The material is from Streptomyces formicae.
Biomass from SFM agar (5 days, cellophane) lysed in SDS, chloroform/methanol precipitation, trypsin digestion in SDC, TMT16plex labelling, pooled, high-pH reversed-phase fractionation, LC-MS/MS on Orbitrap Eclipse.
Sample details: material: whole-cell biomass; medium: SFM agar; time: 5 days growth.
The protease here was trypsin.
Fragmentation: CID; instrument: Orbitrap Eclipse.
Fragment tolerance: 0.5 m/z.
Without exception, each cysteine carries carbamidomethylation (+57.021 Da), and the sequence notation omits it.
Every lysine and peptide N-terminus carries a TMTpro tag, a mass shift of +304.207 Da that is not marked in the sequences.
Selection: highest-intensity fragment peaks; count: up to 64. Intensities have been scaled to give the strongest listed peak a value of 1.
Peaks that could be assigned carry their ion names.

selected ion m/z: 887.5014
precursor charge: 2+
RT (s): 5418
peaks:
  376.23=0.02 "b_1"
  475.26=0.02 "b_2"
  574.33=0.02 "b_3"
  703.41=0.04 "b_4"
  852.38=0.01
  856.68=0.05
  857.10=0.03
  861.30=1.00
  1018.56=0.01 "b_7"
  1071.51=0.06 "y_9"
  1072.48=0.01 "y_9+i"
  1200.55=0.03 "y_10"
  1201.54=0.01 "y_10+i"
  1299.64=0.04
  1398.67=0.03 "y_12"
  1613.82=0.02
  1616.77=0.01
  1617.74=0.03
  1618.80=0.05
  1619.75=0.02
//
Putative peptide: AVVEPAFWLGQPR
Estimated confidence: fairly high
Molecular formula: C78[13C]7H129N19[15N]2O20 | Explained intensity: 17% | Bonds covered: 5 of 12 | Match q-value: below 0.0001 | From protein: Hydrolase TatD (KY5_6937, A0A291QKI0) | Position in protein: 28-40 | Measured neutral mass: 1772.988 Da | Residues whose order the peaks leave open: P5-F7, W8-R13